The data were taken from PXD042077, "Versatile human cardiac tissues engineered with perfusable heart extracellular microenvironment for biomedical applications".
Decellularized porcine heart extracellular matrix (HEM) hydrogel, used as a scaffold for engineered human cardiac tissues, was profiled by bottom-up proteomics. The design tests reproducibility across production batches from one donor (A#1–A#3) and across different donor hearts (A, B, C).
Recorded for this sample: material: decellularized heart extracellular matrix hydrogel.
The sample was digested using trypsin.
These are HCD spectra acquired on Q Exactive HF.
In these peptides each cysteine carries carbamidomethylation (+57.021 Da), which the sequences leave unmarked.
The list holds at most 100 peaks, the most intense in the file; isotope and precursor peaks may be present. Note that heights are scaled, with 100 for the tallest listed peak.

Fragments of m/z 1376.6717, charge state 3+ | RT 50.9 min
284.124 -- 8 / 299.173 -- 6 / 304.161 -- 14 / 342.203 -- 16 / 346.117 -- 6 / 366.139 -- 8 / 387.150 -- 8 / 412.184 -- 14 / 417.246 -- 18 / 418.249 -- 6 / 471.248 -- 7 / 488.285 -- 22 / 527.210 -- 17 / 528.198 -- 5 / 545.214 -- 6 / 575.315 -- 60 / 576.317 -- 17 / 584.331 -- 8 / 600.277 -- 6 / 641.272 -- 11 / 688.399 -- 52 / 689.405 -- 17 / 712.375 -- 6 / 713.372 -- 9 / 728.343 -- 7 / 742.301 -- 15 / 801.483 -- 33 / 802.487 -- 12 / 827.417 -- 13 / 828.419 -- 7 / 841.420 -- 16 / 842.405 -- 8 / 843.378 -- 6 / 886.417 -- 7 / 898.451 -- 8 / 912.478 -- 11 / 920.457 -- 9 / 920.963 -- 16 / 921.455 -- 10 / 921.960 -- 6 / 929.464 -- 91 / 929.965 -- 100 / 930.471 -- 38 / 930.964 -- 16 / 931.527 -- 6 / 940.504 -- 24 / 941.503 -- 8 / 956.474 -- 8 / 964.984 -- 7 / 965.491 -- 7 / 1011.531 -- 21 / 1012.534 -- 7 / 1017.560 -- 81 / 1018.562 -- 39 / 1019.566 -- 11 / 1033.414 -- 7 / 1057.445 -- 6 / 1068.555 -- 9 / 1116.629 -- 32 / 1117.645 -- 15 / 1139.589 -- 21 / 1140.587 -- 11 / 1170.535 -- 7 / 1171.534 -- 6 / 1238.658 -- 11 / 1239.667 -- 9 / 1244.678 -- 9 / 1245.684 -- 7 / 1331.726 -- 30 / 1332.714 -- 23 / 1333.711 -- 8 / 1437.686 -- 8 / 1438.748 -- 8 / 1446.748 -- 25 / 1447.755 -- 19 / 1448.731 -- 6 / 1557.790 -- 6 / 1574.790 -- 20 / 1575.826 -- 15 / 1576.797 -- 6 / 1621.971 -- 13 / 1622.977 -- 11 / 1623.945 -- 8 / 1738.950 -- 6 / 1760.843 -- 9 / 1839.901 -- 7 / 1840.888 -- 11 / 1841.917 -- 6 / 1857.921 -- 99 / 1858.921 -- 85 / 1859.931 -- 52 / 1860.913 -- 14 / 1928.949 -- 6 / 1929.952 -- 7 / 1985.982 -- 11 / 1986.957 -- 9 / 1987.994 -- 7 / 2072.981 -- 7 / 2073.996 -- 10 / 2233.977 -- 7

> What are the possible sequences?
LDLLEEQVAGAVQACGQLCSGAPGEQDSQVSEILSALER
Probability: 99%

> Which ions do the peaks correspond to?
284.124 PGE internal; 299.173 QVA internal; 304.161 y2; 342.203 b3; 346.117 CGQ internal; 387.150 EEQ internal; 412.184 PGEQ internal; 417.246 y3; 418.249 y3 isotope; 471.248 y4-NH3; 488.285 y4; 527.210 PGEQD internal; 575.315 y5; 576.317 y5 isotope; 584.331 b5; 688.399 y6; 689.405 y6 isotope; 713.372 b6; 801.483 y7; 802.487 y7 isotope; 841.420 b7; 920.457 y17-H2O 2+; 920.963 y17-NH3 2+; 929.464 y17 2+; 929.965 y17 2+ isotope; 930.471 y17 2+ 2nd isotope; 930.964 y17 2+ 3rd isotope; 940.504 b8; 941.503 b8 isotope; 956.474 y18-NH3 2+; 964.984 y18 2+; 965.491 y18 2+ isotope; 1011.531 b9; 1012.534 b9 isotope; 1017.560 y9; 1018.562 y9 isotope; 1019.566 y9 2nd isotope; 1068.555 b10; 1116.629 y10; 1139.589 b11; 1140.587 b11 isotope; 1238.658 b12; 1239.667 b12 isotope; 1244.678 y11; 1245.684 y11 isotope; 1331.726 y12; 1446.748 y13; 1447.755 y13 isotope; 1557.790 y14-NH3; 1574.790 y14; 1760.843 y16; 1839.901 y17-H2O; 1840.888 y17-NH3; 1857.921 y17; 1858.921 y17 isotope; 1859.931 y17 2nd isotope; 1928.949 y18; 1929.952 y18 isotope; 1985.982 y19; 2072.981 y20; 2073.996 y20 isotope